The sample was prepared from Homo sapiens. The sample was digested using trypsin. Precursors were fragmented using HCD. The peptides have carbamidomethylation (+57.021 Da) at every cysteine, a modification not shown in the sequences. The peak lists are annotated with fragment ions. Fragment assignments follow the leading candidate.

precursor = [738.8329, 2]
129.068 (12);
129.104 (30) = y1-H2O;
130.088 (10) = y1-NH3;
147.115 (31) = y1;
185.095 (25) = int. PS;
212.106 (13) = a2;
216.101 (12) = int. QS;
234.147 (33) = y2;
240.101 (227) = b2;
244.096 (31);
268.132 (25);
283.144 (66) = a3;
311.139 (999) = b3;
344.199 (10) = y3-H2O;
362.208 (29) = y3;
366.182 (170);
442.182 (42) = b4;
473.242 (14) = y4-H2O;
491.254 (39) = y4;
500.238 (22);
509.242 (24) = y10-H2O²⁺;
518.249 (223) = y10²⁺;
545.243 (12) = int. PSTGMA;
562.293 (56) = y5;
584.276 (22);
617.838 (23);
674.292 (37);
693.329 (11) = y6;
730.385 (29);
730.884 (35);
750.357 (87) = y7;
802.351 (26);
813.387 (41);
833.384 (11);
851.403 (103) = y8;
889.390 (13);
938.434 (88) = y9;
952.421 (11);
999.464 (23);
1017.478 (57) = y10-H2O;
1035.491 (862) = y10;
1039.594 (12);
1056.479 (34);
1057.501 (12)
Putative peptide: (pyro)-QQAMPSTGMAEQSK (99%)
PTMs: cyclisation to pyroglutamate on the N-terminus | Mass error: +8.7 ppm | Intensity explained: 84% | Bond coverage: 12 of 13 | Organism: Homo sapiens | Residues the ladder does not order: Q1-Q2